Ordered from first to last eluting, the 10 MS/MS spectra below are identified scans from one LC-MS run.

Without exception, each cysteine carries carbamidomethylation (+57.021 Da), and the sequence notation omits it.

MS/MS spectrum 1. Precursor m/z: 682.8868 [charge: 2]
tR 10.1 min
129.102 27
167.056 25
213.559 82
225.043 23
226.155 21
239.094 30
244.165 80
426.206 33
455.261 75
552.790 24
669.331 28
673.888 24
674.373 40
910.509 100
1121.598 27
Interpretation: RGPDKDLKPNPK [0.90]
Calculated mass: 1363.7572 Da
Protein: Uncharacterized protein (DPMN_097163, A0A9D4LA25)
Protein's organism: Dreissena polymorpha
Order not shown by the fragments: R1-D4, K5-D6, L7-K8, P9-N10, P11-K12
Explained peaks:
129.102,y1-H2O
226.155,y2-H2O
244.165,y2
426.206,b4
455.261,y4
552.790,b10-NH3++
669.331,b6
674.373,prec-NH3++
910.509,b8
1121.598,b10

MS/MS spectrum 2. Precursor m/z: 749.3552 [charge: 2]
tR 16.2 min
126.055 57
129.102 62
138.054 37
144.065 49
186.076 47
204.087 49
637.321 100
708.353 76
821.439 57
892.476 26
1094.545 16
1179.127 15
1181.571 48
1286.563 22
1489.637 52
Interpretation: TSQSSDALAPNGHGR [0.90]
Calculated mass: 1496.6968 Da
Protein: Synaptogyrin (DPMN_036210, A0A9D4RL96)
Protein's organism: Dreissena polymorpha
Order not shown by the fragments: T1-Q3, S5-D6, P10-R15
Explained peaks:
637.321,y6
708.353,y7
821.439,y8
892.476,y9
1094.545,y11
1181.571,y12

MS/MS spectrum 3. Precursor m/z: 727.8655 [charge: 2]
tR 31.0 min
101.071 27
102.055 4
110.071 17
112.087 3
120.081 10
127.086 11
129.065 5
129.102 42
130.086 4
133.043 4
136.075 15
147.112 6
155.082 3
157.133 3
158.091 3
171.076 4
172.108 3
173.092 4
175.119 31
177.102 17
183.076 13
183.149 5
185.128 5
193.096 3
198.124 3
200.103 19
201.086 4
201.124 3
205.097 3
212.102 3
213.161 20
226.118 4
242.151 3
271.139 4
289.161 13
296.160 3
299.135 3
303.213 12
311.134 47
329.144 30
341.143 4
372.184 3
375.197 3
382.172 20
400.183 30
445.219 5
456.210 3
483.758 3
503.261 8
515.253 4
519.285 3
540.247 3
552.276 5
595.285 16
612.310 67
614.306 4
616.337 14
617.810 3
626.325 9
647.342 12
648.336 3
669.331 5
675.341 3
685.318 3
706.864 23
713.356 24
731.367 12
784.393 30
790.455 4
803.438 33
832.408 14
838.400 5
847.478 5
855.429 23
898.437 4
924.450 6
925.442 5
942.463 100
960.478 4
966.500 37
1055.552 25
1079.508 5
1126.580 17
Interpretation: EAQAISAATPPENR [0.99]
Calculated mass: 1453.7161 Da
Order not shown by the fragments: E1-A2, P11-E12
Explained peaks:
101.071,immonium Q
102.055,a1
112.087,immonium R-NH3
157.133,int AI-CO
158.091,y1-NH3
172.108,int AQ-CO
173.092,a2
175.119,y1
183.076,b2-H2O
185.128,int AI
200.103,int AQ
201.086,b2
201.124,int IS
271.139,int AQA
289.161,y2
296.160,int TPP
311.134,b3-H2O
329.144,b3
341.143,int PEN
372.184,a4
382.172,b4-H2O
400.183,b4
515.253,y4
595.285,y5-NH3
612.310,y5
713.356,y6
784.393,y7
838.400,y8-NH3
855.429,y8
924.450,y9-H2O
925.442,y9-NH3
942.463,y9
1055.552,y10
1126.580,y11

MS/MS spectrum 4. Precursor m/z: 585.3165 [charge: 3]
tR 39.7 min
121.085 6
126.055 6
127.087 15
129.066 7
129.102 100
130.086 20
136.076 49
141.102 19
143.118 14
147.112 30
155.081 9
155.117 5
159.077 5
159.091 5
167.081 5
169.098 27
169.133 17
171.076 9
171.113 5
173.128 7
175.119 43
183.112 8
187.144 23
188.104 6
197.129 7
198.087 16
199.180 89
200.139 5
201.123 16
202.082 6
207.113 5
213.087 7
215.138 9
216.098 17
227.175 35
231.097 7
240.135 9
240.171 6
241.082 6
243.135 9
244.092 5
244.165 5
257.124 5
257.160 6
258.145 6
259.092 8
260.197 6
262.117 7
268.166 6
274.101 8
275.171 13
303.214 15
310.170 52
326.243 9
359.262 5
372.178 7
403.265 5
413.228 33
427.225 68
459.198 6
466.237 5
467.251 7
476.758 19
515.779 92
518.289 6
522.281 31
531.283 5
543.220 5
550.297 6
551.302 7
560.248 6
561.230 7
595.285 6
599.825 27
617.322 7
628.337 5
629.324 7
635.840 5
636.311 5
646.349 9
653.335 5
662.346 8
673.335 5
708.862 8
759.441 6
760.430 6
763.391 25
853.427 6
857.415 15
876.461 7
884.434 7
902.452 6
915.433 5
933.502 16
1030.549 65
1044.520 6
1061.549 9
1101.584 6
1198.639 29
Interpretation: IIEEAPAPGLTEETRK [0.99]
Calculated mass: 1752.9258 Da
Protein: Methylcrotonoyl-CoA carboxylase subunit alpha, mitochondrial (DPMN_100243, A0A9D4LFF0)
Protein's organism: Dreissena polymorpha
Order not shown by the fragments: E3-A5, G9-L10, E12-T14
Explained peaks:
129.102,y1-H2O
130.086,y1-NH3
147.112,y1
199.180,a2
227.175,b2
240.135,int APA
268.166,int PGL
303.214,y2
372.178,int IEE
467.251,y8++
515.779,y9++
551.302,y10++
599.825,y11++
662.346,y5
763.391,y6
933.502,y8
1030.549,y9
1101.584,y10
1198.639,y11

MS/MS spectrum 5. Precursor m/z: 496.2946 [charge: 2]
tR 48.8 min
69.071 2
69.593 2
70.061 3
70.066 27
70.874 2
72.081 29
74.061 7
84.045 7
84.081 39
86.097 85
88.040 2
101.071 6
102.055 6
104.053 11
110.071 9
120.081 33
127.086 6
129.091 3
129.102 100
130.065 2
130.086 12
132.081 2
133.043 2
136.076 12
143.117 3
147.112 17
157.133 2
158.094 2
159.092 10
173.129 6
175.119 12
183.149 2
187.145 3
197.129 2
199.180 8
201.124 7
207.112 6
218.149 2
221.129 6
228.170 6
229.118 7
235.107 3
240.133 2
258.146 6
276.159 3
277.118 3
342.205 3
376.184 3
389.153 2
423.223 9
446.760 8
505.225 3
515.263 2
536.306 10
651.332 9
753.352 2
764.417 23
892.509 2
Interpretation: VKIDIFEK [0.99]
Calculated mass: 990.5750 Da
Protein: Prenylcysteine lyase domain-containing protein (DPMN_011423, A0A9D4N3L3)
Protein's organism: Dreissena polymorpha
Order not shown by the fragments: F6-E7
Explained peaks:
72.081,immonium V
84.045,immonium E-H2O
84.081,immonium K-NH3
86.097,immonium L/I
88.040,immonium D
102.055,immonium E
120.081,immonium F
129.102,y1-H2O
130.086,y1-NH3
147.112,y1
201.124,int ID-CO
228.170,b2
229.118,int ID
258.146,y2-H2O
277.118,int FE
376.184,int DIF
423.223,y3
446.760,y7++
505.225,int DIFE
536.306,y4
651.332,y5
764.417,y6
892.509,y7

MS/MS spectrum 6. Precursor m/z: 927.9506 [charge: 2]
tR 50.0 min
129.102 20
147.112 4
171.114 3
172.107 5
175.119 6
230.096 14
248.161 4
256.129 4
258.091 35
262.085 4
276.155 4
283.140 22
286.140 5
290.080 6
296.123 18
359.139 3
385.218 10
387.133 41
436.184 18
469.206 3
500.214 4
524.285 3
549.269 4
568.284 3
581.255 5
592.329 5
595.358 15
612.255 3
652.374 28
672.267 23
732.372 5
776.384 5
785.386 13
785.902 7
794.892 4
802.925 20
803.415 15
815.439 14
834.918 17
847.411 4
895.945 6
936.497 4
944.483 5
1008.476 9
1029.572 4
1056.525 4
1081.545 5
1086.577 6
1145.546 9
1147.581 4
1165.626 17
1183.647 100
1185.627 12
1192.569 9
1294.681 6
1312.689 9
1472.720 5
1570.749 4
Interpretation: GEPGQIQHAIQM[+15.9949]ICEK [0.90]
Calculated mass: 1853.8764 Da
Order not shown by the fragments: G1-E2, P3-Q5, I6-Q7, A9-M12
Explained peaks:
129.102,y1-H2O
147.112,y1
256.129,a3
276.155,y2
436.184,y3
469.206,b5
549.269,y4
834.918,y14++
847.411,b8
895.945,prec-CH4SO++
944.483,y8-CH4SO
1008.476,y8
1081.545,y9-CH4SO
1145.546,y9

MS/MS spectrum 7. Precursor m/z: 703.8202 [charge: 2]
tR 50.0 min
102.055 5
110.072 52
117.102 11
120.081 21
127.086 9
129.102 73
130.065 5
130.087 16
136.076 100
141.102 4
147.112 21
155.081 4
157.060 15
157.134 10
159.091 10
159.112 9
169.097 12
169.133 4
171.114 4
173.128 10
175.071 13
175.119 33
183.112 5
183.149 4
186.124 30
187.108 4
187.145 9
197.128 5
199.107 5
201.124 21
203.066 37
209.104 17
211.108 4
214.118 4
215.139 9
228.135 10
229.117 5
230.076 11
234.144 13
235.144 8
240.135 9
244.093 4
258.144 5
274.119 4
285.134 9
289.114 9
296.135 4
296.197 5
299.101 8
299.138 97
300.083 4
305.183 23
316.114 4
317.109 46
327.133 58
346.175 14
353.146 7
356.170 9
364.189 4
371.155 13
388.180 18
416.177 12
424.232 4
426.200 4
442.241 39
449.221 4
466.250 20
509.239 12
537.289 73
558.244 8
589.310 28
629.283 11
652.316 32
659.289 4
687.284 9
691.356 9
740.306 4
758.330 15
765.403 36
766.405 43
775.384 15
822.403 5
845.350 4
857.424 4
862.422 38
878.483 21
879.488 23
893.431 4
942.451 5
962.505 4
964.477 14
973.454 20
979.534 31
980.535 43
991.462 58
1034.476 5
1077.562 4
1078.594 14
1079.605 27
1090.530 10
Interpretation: SDNVESWFHASK [0.99]
Calculated mass: 1405.6262 Da
Protein: Dolichyl-diphosphooligosaccharide--protein glycosyltransferase subunit 2 (DPMN_069810, A0A9D3YZQ2)
Protein's organism: Dreissena polymorpha
Order not shown by the fragments: S1-D2
Explained peaks:
102.055,immonium E
110.072,immonium H
120.081,immonium F
129.102,y1-H2O
130.087,y1-NH3
147.112,y1
159.091,immonium W
175.071,a2
203.066,b2
234.144,y2
289.114,a3
296.135,int HAS
299.101,b3-H2O
300.083,b3-NH3
305.183,y3
317.109,b3
356.170,int FHA
388.180,a4
416.177,b4
424.232,y4-H2O
442.241,y4
558.244,int SWFH
589.310,y5
775.384,y6
862.422,y7
973.454,y8-H2O
991.462,y8
1090.530,y9
Probably mixed in: YYVTIIDAPGHR [z=2] - y1 175.119, b2 327.133, b3 426.200, y4 466.250, y5 537.289, y6 652.316, y7 765.403, y8 878.483, y9 979.534, y10 1078.594

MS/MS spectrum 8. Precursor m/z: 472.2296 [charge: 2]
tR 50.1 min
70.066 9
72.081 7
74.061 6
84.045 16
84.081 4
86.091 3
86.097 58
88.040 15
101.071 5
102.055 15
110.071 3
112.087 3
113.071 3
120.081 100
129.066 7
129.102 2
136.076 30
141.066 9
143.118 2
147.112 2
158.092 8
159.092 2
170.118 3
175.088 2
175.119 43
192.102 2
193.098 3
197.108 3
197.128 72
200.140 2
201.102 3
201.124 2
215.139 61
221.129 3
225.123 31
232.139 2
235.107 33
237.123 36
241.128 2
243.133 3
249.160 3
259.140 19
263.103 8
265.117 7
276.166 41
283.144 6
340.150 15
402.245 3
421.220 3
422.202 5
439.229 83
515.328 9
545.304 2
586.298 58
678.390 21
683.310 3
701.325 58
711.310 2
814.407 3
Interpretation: ELDFYTR [0.99]
Calculated mass: 942.4447 Da
Order not shown by the fragments: none
Explained peaks:
74.061,immonium T
84.045,immonium E-H2O
86.097,immonium L/I
88.040,immonium D
102.055,a1
112.087,immonium R-NH3
120.081,immonium F
136.076,immonium Y
158.092,y1-NH3
175.119,y1
215.139,a2
225.123,b2-H2O
235.107,int DF-CO
237.123,int YT-CO
243.133,b2
259.140,y2-NH3
263.103,int DF
265.117,int YT
276.166,y2
340.150,b3-H2O
421.220,y3-H2O
422.202,y3-NH3
439.229,y3
586.298,y4
683.310,y5-H2O
701.325,y5
814.407,y6

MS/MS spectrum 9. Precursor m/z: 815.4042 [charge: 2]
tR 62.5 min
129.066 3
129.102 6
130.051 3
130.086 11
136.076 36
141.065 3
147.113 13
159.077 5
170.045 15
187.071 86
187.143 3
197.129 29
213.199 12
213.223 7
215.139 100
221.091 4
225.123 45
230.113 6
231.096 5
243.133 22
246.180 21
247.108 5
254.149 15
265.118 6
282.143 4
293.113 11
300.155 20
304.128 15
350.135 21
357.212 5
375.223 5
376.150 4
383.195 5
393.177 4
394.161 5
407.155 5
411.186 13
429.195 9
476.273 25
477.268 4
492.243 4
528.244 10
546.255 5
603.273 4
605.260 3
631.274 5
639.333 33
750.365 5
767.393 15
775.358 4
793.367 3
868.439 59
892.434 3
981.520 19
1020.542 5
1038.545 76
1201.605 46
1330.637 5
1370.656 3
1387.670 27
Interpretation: ELGEYGLTQYTEVK [0.99]
Calculated mass: 1628.7934 Da
Protein: Omega-crystallin (DPMN_143512, A0A9D4GGH5)
Protein's organism: Dreissena polymorpha
Order not shown by the fragments: E1-L2
Explained peaks:
129.102,y1-H2O
130.086,y1-NH3
136.076,immonium Y
147.113,y1
159.077,int GE-CO
187.071,int GE
215.139,a2
221.091,int YG
225.123,b2-H2O
230.113,int TQ
231.096,int TE
243.133,b2
246.180,y2
247.108,int YT-H2O
265.118,int YT
282.143,b3-H2O
293.113,int EY
300.155,b3
350.135,int GEY
357.212,y3-H2O
375.223,y3
376.150,int YTE-H2O
393.177,int TQY
394.161,int YTE
407.155,int GEYG
411.186,b4-H2O
429.195,b4
476.273,y4
631.274,b6-H2O
639.333,y5
750.365,y6-NH3
767.393,y6
868.439,y7
981.520,y8
1020.542,y9-H2O
1038.545,y9
1201.605,y10
1330.637,y11
1387.670,y12

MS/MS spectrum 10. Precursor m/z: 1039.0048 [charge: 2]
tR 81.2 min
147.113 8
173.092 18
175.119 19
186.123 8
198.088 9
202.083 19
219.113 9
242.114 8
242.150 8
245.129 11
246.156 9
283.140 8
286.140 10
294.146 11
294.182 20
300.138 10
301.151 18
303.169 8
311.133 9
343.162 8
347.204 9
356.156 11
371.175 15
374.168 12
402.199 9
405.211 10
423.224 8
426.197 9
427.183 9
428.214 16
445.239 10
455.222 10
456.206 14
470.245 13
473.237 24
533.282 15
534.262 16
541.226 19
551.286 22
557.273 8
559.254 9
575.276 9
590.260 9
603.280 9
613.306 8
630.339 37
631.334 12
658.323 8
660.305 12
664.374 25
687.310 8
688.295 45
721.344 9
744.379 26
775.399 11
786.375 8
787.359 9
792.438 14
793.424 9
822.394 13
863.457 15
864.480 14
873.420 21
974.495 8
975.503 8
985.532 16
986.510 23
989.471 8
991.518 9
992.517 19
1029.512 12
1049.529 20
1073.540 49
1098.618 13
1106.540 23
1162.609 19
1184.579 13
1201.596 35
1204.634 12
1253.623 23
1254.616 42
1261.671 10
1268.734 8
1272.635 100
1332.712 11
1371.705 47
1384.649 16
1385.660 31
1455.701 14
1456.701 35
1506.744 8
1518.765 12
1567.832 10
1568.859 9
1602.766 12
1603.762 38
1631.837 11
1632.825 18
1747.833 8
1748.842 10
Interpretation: GDLCPMAAVIGGITAQEVM[+15.9949]K [0.90]
Calculated mass: 2076.0054 Da
Protein: E1 ubiquitin-activating enzyme (DPMN_121144, A0A9D4JP70)
Protein's organism: Dreissena polymorpha
Order not shown by the fragments: G1-L3, P5-A7, G12-I13, A15-V18
Explained peaks:
147.113,y1
286.140,b3
294.146,y2
631.334,y12++
721.344,y6
822.394,y7
974.495,y9-H2O
975.503,y9-H2O 13C
985.532,y10-CH4SO
992.517,y9
1049.529,y10
1162.609,y11
1261.671,y12
1332.712,y13
1567.832,y16-CH4SO
1631.837,y16

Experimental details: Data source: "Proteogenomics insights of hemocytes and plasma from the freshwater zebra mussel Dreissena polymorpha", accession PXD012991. Sample species: Dreissena polymorpha. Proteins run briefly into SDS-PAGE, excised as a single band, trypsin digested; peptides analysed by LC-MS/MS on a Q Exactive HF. Protein digestion was performed with trypsin.